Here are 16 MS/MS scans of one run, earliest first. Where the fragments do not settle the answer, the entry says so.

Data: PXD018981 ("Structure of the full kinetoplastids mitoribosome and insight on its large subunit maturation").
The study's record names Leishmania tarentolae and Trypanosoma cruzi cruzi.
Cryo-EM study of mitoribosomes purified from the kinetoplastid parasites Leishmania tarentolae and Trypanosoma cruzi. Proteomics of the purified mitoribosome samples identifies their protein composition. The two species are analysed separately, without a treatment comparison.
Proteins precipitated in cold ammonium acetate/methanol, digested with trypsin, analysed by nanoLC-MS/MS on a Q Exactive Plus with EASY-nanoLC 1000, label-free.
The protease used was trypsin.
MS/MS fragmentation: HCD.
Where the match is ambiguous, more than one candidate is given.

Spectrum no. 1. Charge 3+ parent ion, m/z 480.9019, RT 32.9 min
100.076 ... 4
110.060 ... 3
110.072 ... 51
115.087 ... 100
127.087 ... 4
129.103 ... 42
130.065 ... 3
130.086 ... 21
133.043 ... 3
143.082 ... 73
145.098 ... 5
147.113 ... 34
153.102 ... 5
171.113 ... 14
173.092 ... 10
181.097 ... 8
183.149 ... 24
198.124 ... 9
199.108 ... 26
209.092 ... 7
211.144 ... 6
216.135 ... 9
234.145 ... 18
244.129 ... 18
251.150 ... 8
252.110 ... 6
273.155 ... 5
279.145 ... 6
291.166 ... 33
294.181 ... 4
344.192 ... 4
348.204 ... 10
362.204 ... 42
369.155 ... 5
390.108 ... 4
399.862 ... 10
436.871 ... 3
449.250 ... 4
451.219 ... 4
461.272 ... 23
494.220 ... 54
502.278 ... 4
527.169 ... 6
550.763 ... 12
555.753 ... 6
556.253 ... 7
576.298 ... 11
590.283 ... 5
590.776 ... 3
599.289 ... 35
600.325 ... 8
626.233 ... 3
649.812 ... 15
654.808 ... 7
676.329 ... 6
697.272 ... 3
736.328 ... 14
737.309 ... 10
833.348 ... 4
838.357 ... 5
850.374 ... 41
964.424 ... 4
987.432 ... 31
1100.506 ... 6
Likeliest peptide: AATPIHNC[+57.0215]DVAGSK, high
Calculated mass: 1439.6827 Da
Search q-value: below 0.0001
Precursor neutral mass: 1439.684 Da
Order not shown by the fragments: none
Labelled peaks:
115.087 → a2
143.082 → b2
494.220 → y9 2+
110.072 → Imm-H
362.204 → y4
129.103 → y1-H2O
850.374 → y8
599.289 → y11 2+
147.113 → y1
291.166 → y3
987.432 → y9
199.108 → internal-TP
183.149 → internal-PI-CO
461.272 → y5
130.086 → y1-NH3
244.129 → b3
234.145 → y2
649.812 → y12 2+
171.113 → internal-VA
736.328 → y7
550.763 → y10 2+
576.298 → y6
737.309 → internal-PIHNC[+57.0215]D
399.862 → y11 3+
173.092 → y4-NH3 2+
348.204 → internal-PIH
216.135 → a3
181.097 → internal-TP-H2O
251.150 → internal-IH
676.329 → y13-H2O 2+
252.110 → internal-HN
527.169 → internal-HNC[+57.0215]D
211.144 → internal-PI
273.155 → y3-H2O
590.283 → y11-H2O 2+
344.192 → y4-H2O
833.348 → y8-NH3
449.250 → internal-TPIH
390.108 → internal-NC[+57.0215]D
133.043 → Imm-C(cam)
590.776 → y11-NH3 2+

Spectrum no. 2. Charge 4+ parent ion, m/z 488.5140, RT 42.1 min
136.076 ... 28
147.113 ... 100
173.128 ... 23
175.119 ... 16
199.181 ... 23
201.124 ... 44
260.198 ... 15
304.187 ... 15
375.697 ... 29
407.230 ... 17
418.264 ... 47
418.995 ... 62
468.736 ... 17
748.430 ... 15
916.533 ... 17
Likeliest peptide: LLRDHDEGVAANNKGTIK, fairly high
Calculated mass: 1950.0283 Da
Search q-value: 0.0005
Precursor neutral mass: 1950.027 Da
Order not shown by the fragments: L1-D6, E7-G8, A10-K14, G15-T16
Labelled peaks:
147.113 → y1
418.264 → y4
201.124 → y4-NH3 2+
375.697 → b6 2+
199.181 → a2
916.533 → y9
468.736 → b8 2+
260.198 → y2

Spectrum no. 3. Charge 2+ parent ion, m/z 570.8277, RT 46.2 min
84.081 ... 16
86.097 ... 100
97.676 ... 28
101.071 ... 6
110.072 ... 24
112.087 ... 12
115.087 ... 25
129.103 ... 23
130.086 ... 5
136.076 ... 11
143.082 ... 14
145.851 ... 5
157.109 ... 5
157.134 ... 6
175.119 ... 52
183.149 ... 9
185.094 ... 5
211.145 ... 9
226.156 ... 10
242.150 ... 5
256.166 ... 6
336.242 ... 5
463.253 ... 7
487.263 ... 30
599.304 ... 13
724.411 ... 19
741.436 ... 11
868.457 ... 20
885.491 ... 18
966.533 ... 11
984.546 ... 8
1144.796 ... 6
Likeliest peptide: AALGSPALRER, fairly high
Calculated mass: 1139.6411 Da
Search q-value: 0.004
Precursor neutral mass: 1139.641 Da
Order not shown by the fragments: G4-S5, P6-E10
Labelled peaks:
86.097 → Imm-L/I
175.119 → y1
115.087 → a2
868.457 → y8-NH3
724.411 → y6-NH3
885.491 → y8
143.082 → b2
112.087 → Imm-R-NH3
966.533 → b10
741.436 → y6
256.166 → b3
185.094 → internal-SP
157.109 → y1-H2O
242.150 → internal-ALG

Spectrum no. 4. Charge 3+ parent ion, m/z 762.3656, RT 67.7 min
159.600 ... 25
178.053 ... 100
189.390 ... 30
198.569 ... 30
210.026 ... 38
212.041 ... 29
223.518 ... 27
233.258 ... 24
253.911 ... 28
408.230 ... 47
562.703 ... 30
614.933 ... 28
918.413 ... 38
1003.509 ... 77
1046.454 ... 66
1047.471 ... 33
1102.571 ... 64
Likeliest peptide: REMAETAEAGHVASLQAADAEK, low
Precursor neutral mass: 2284.075 Da
Labelled peaks:
1003.509 → y10
1046.454 → b10
1102.571 → y11
918.413 → b8

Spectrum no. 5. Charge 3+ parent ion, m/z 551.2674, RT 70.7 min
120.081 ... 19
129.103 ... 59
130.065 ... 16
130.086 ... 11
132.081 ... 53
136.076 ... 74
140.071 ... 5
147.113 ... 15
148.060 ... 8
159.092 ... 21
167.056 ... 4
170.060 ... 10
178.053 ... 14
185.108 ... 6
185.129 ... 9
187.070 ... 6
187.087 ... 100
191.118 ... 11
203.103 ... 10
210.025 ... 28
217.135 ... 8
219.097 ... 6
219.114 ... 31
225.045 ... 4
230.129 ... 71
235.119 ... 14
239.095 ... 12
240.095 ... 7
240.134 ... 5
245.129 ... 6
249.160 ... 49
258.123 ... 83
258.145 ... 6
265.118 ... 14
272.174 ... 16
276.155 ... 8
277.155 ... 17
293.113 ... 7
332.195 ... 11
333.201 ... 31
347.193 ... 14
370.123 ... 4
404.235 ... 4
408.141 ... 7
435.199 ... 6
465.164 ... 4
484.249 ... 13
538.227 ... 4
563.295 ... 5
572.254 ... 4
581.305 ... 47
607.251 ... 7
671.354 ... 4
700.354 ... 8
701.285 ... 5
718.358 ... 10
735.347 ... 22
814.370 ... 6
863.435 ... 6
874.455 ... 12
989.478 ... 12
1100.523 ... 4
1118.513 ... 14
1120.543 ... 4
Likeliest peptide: AWLYEDGVHPHAEK, high
Calculated mass: 1650.7791 Da
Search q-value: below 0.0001
Precursor neutral mass: 1650.780 Da
Order not shown by the fragments: A1-W2, L3-Y4, G7-V8
Labelled peaks:
258.123 → b2
136.076 → Imm-Y
230.129 → a2
129.103 → y1-H2O
581.305 → y5
159.092 → Imm-W
147.113 → y1
347.193 → y3
1118.513 → y10
484.249 → y4
874.455 → y8
989.478 → y9
130.086 → y1-NH3
718.358 → y6
700.354 → y6-H2O
276.155 → y2
408.141 → internal-YED
435.199 → internal-PHAE
258.145 → y2-H2O
563.295 → y5-H2O
1100.523 → y10-H2O
465.164 → internal-YEDG

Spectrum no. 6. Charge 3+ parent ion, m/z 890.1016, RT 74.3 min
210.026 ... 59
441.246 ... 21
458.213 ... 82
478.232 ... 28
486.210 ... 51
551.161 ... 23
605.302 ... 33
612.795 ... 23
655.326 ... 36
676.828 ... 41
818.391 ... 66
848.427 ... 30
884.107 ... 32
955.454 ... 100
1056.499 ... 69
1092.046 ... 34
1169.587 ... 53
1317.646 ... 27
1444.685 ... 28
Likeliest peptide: YANHPNRQSGVQFLTHYNTHQR, fairly high
Calculated mass: 2667.2803 Da
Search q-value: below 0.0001
Precursor neutral mass: 2667.283 Da
Order not shown by the fragments: Y1-H4, P5-V11, N18-R22
Labelled peaks:
955.454 → y7
458.213 → a4
1056.499 → y8
818.391 → y6
1169.587 → y9
486.210 → b4
676.828 → b12 2+
655.326 → y5
1092.046 → y18 2+
884.107 → precursor-H2O 3+
848.427 → b15-H2O 2+
478.232 → y7 2+
612.795 → b11 2+

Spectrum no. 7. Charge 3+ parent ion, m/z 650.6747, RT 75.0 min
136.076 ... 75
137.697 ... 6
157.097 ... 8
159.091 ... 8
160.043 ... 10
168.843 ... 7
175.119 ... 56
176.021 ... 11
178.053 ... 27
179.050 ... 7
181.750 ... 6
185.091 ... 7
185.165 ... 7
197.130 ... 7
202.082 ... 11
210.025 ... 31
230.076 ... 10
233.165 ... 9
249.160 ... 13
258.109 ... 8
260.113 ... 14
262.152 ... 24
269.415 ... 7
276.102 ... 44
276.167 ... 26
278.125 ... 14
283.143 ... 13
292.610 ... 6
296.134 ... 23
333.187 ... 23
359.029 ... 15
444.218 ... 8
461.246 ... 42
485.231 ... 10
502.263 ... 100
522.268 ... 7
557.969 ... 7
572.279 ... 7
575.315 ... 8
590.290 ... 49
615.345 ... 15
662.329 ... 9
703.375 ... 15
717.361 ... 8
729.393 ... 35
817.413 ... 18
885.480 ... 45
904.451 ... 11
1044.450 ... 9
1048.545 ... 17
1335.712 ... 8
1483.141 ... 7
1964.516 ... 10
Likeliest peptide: KKQEQM[+15.9949]LYGVNIPETR, fairly high
Calculated mass: 1949.0040 Da
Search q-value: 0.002
Precursor neutral mass: 1949.002 Da
Order not shown by the fragments: K1-L7, G9-V10, P13-E14
Labelled peaks:
502.263 → y4
136.076 → Imm-Y
175.119 → y1
885.480 → y8
729.393 → y6
276.167 → y2
1048.545 → y9
615.345 → y5
485.231 → y4-NH3
Another precursor seems to contribute: ASHPTSVHKWSYPSESNLEQASR (4+), giving y2 262.152, b3 296.134, y3 333.187, y4 461.246, y5 590.290, y6 703.375, y7 817.413, y8 904.451

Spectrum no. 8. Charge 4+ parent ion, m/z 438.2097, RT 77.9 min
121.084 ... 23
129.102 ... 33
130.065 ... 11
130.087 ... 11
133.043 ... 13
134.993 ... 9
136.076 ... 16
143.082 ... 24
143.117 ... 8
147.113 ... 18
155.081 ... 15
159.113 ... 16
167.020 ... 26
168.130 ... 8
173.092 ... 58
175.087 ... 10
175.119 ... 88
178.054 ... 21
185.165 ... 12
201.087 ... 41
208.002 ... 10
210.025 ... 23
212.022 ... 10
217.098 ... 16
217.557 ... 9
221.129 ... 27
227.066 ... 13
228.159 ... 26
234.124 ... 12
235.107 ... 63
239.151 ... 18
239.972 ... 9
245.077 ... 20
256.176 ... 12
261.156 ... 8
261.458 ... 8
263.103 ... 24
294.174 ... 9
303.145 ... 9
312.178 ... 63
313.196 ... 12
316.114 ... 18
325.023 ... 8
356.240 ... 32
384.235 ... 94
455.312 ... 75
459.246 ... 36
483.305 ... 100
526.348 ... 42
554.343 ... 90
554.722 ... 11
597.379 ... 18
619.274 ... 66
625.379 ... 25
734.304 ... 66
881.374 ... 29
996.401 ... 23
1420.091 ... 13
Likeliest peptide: VRGAVAAEDFDC[+57.0215]FHR, high
Calculated mass: 1748.8053 Da
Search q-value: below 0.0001
Precursor neutral mass: 1748.810 Da
Order not shown by the fragments: V1-R2
Labelled peaks:
483.305 → b5
384.235 → b4
554.343 → b6
175.119 → y1
455.312 → a5
619.274 → y4
734.304 → y5
235.107 → internal-DF-CO
312.178 → y2
173.092 → internal-AE-CO
526.348 → a6
201.087 → internal-AE
459.246 → y3
356.240 → a4
881.374 → y6
625.379 → b7
263.103 → internal-DF
143.082 → internal-AA
996.401 → y7
245.077 → internal-ED
597.379 → a7
316.114 → internal-AED
239.151 → b2-NH3
227.066 → internal-ED-H2O
133.043 → Imm-C(cam)
256.176 → b2
313.196 → b3

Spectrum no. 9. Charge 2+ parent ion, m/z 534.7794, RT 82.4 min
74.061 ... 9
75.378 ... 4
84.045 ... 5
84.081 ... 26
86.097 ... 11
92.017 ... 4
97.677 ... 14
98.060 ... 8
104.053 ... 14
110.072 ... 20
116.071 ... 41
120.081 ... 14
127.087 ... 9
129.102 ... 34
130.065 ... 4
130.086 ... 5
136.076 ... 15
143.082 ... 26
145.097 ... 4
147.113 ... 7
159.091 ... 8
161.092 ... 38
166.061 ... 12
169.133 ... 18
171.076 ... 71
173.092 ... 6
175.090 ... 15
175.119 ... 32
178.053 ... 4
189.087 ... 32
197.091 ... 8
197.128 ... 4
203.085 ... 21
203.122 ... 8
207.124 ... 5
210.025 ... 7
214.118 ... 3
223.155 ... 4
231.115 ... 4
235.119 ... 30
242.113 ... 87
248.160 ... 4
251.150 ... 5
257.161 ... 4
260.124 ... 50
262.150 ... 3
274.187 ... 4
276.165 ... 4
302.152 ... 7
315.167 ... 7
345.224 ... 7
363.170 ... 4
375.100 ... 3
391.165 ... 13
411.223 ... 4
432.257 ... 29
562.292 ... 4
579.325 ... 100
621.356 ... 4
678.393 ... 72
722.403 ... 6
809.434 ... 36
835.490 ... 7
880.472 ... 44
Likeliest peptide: STAMVFSAVR, high
Calculated mass: 1067.5434 Da
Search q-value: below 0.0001
Precursor neutral mass: 1067.544 Da
Order not shown by the fragments: S1-T2
Labelled peaks:
579.325 → y5
242.113 → b3-H2O
678.393 → y6
171.076 → b2-H2O
260.124 → b3
880.472 → y8
161.092 → a2
809.434 → y7
175.119 → y1
189.087 → b2
432.257 → y4
203.085 → internal-AM
175.090 → internal-AM-CO
104.053 → Imm-M
120.081 → Imm-F
391.165 → b4
74.061 → Imm-T
203.122 → internal-MV-CO
345.224 → y3
302.152 → internal-AMV
173.092 → internal-TA
257.161 → y2-NH3
363.170 → a4
145.097 → internal-TA-CO
274.187 → y2
231.115 → internal-MV

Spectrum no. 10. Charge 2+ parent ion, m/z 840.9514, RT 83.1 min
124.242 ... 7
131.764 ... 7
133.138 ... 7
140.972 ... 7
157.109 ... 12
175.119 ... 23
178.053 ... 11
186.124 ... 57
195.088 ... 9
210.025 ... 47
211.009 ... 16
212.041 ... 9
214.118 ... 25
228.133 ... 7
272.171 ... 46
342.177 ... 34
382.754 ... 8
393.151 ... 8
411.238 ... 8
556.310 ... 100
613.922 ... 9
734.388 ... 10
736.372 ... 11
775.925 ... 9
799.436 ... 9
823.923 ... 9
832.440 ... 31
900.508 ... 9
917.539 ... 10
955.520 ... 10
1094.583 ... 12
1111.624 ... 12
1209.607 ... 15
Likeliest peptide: NVQLDGHTFQLRPR, fairly high
Calculated mass: 1679.8856 Da
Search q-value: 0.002
Precursor neutral mass: 1679.888 Da
Order not shown by the fragments: N1-V2, L4-D5, G6-H7, T8-R12
Labelled peaks:
556.310 → y9 2+
186.124 → a2
272.171 → y2
342.177 → b3
832.440 → precursor-NH3 2+
214.118 → b2
175.119 → y1
1209.607 → y10-NH3
1094.583 → y9-NH3
157.109 → y1-H2O
1111.624 → y9
734.388 → y12 2+
917.539 → y7
195.088 → internal-GH
900.508 → y7-NH3
411.238 → y3-NH3
228.133 → internal-VQ

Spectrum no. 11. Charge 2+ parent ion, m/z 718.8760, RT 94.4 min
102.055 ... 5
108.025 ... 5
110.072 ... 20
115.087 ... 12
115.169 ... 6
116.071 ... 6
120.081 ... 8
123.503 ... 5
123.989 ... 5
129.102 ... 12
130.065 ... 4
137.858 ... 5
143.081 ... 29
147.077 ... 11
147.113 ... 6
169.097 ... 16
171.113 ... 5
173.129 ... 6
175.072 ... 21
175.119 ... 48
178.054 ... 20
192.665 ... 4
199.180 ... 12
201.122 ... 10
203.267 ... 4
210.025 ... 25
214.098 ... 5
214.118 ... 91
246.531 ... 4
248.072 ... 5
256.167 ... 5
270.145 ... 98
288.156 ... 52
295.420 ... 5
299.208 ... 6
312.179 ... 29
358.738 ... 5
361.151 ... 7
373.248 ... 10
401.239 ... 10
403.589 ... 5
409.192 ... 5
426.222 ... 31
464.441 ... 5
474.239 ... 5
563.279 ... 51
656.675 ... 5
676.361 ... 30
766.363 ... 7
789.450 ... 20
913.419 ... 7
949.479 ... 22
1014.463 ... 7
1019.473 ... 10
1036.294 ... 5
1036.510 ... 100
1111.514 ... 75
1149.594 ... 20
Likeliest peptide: SSLISC[+57.0215]LLHNHR, high
Calculated mass: 1435.7354 Da
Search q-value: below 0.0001
Precursor neutral mass: 1435.737 Da
Order not shown by the fragments: none
Labelled peaks:
1036.510 → y8
270.145 → b3-H2O
288.156 → b3
563.279 → y4
175.119 → y1
426.222 → y3
676.361 → y5
312.179 → y2
949.479 → y7
175.072 → b2
789.450 → y6
1149.594 → y9
110.072 → Imm-H
147.077 → a2
201.122 → internal-SL
373.248 → a4
401.239 → b4
361.151 → internal-ISC[+57.0215]
173.129 → internal-SL-CO
248.072 → internal-SC[+57.0215]
474.239 → internal-LISC[+57.0215]
409.192 → y3-NH3
Another precursor seems to contribute: AAALPTFNEYGQR (2+), giving b2 143.081, b3 214.118, y7 913.419, y8 1014.463, y9 1111.514

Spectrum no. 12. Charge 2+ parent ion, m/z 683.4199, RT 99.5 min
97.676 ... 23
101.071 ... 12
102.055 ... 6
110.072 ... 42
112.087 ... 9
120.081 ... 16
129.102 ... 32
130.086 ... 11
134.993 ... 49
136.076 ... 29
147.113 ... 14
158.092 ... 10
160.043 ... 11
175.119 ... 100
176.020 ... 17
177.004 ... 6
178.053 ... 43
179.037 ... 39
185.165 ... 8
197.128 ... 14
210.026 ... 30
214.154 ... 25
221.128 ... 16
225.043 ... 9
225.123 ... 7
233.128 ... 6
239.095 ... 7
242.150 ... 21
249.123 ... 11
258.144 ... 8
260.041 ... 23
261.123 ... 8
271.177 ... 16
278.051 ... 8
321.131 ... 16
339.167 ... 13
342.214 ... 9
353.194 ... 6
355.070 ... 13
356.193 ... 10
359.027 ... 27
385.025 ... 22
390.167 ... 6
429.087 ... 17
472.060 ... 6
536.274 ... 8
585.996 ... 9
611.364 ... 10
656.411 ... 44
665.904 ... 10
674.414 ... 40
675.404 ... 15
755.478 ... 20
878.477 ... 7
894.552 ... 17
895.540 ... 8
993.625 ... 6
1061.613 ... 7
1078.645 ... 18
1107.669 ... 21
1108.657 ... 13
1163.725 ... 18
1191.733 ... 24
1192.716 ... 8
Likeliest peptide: QLNVRVPSLALR, high
Calculated mass: 1364.8252 Da
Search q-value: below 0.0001
Precursor neutral mass: 1364.825 Da
Order not shown by the fragments: Q1-L2, V4-R5, P7-A10
Labelled peaks:
175.119 → y1
656.411 → y6
674.414 → precursor-H2O 2+
214.154 → a2
1191.733 → b11
242.150 → b2
1107.669 → y10-NH3
755.478 → y7
1163.725 → a11
1078.645 → b10
894.552 → y8-NH3
271.177 → y2-NH3
339.167 → b3-NH3
101.071 → a1
611.364 → b5
158.092 → y1-NH3
356.193 → b3
342.214 → y3-NH3
112.087 → Imm-R-NH3
225.123 → b2-NH3
1061.613 → b10-NH3
993.625 → y9-NH3

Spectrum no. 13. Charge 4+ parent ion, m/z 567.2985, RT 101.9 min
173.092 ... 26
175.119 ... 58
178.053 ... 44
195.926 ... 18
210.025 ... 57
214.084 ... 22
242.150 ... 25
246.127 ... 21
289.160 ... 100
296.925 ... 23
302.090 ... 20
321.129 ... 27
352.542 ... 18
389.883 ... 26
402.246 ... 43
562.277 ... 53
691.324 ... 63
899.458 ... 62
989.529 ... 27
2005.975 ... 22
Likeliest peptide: TADNRIIDHIQAVKEC[+57.0215]IGGR, fairly high
Calculated mass: 2265.1648 Da
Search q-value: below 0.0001
Precursor neutral mass: 2265.165 Da
Order not shown by the fragments: T1-A2, D3-D8, H9-Q11, A12-K14
Labelled peaks:
289.160 → y3
691.324 → y6
899.458 → b8
175.119 → y1
562.277 → y5
402.246 → y4
989.529 → y9
173.092 → b2
242.150 → internal-IQ

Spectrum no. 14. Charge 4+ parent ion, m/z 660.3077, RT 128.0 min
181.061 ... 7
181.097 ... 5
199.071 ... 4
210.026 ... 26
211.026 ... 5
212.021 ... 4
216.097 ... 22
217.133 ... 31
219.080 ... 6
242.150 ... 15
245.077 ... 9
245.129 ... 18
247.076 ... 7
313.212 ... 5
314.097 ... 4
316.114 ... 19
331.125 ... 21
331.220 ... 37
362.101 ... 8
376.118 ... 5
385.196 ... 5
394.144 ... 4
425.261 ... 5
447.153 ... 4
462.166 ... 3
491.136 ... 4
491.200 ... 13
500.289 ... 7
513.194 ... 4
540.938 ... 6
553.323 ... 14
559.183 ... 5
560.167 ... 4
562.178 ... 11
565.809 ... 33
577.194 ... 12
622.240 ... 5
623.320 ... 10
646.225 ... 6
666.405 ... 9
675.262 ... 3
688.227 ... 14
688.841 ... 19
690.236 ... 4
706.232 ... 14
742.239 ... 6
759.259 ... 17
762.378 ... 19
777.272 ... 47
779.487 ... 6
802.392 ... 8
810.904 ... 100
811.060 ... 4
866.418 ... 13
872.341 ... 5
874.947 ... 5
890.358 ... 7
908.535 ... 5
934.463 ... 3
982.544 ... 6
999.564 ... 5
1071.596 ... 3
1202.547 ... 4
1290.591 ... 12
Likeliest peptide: SQDMDEALQPFMDMPQSLKDRR, high
Calculated mass: 2637.1985 Da
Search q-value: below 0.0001
Precursor neutral mass: 2637.202 Da
Order not shown by the fragments: S1-Q2, P15-D20
Labelled peaks:
810.904 → y13 2+
777.272 → b7
331.220 → y2
565.809 → y9 2+
217.133 → internal-PF-CO
216.097 → b2
331.125 → b3
688.841 → y11 2+
762.378 → y12 2+
316.114 → internal-DEA
245.129 → internal-PF
759.259 → b7-H2O
242.150 → internal-LQ
688.227 → b6-H2O
706.232 → b6
866.418 → y14-NH3 2+
491.200 → internal-PFMD
577.194 → b5
623.320 → y10 2+
245.077 → internal-DE
362.101 → internal-DMD
802.392 → y13-NH3 2+
500.289 → y8 2+
890.358 → b8
247.076 → internal-DM
982.544 → y8-NH3
540.938 → y13 3+
219.080 → internal-DM-CO
376.118 → internal-MDE
622.240 → internal-PFMDM
872.341 → b8-H2O
559.183 → b5-H2O
999.564 → y8
313.212 → y2-H2O
314.097 → b3-NH3
199.071 → b2-NH3
394.144 → internal-FMD
447.153 → internal-MDEA
560.167 → b5-NH3
462.166 → b4

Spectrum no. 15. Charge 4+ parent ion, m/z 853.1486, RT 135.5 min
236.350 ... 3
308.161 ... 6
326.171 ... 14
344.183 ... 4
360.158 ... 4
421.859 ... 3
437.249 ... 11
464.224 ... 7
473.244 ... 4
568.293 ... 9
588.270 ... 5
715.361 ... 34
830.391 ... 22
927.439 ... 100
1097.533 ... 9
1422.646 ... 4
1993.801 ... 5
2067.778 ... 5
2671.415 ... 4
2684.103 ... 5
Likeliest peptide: ETLFDYGDSKNQIAHDDSIYGLPDFMYVR, fairly high
Calculated mass: 3408.5609 Da
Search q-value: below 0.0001
Precursor neutral mass: 3408.565 Da
Order not shown by the fragments: E1-L3, F4-L22, Y27-R29
Labelled peaks:
927.439 → y7
715.361 → y5
830.391 → y6
326.171 → b3-H2O
437.249 → y3
568.293 → y4
464.224 → y7 2+
588.270 → b5-H2O
473.244 → b4-H2O
344.183 → b3
360.158 → internal-PDF

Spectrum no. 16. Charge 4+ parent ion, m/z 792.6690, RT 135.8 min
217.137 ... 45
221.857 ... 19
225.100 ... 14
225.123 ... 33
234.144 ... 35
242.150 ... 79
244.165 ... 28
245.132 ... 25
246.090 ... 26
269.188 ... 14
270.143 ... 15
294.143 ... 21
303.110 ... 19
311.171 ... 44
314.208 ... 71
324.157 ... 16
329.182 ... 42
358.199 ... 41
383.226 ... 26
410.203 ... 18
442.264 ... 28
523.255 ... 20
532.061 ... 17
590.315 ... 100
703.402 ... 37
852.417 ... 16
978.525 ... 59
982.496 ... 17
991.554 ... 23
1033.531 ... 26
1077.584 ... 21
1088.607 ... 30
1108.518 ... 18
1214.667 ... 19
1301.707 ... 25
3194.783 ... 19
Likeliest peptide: SLLQSLMNGTDSAIKAHVSHVFQLPSTASK, fairly high
Calculated mass: 3166.6445 Da
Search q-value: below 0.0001
Precursor neutral mass: 3166.647 Da
Order not shown by the fragments: S1-L3, S5-V18, F22-Q23, P25-A28, S29-K30
Labelled peaks:
590.315 → y6
314.208 → b3
978.525 → y9
311.171 → internal-LQS-H2O
329.182 → internal-LQS
703.402 → y7
234.144 → y2
442.264 → b4
1301.707 → y12
1077.584 → y10
1214.667 → y11
303.110 → internal-MNG